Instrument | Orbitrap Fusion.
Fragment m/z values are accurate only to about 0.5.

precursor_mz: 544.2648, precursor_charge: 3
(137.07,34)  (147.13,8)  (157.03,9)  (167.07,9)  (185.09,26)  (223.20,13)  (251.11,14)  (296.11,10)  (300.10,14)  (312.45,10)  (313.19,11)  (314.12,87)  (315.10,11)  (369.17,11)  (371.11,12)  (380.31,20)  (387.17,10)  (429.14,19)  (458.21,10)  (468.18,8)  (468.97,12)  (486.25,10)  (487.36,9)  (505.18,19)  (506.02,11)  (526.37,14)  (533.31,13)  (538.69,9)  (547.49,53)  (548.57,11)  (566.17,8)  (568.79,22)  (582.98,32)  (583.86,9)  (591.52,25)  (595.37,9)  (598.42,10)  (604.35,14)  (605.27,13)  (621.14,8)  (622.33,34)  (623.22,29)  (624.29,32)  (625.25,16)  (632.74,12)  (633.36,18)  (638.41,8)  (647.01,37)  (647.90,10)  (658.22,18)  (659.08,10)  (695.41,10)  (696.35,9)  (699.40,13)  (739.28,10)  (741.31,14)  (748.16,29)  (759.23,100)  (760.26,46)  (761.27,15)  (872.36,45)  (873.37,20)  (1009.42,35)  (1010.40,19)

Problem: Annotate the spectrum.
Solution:
y1 +R(+10.01)	185.09
y2 +E	314.12
y3 +D	429.14
y5 +ND	658.22
y6 +T	759.23
y7 +I	872.36
y8 +H	1009.42
y10++ +SV	598.42
y12++ +SD	699.40
b6	622.33
y1-H2O	167.07
y2-H2O	296.11
b7++ or y6++	380.31
y8++ or b5-H2O	505.18
b7-H2O or y6-H2O	741.31
y5 iso1	659.08
y6 iso1	760.26
y7 iso1	873.37
y8 iso1	1010.40

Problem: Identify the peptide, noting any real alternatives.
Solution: K(+8.01)PSDSVHITNDDER(+10.01)
Posterior probability: 99%

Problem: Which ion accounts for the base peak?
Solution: m/z 759.23 represents y6, namely the last 6 residues (TNDDER), charge 1+.

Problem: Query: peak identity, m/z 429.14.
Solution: Peak m/z 429.14 -> y3: the last 3 residues (DER), charge 1+.

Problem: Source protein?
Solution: Structural maintenance of chromosomes flexible hinge domain-containing protein 1 (SMCHD1, A6NHR9), residues 291 to 304.

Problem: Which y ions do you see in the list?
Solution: y1, y2, y3, y5, y6, y7, y8, y10 and y12.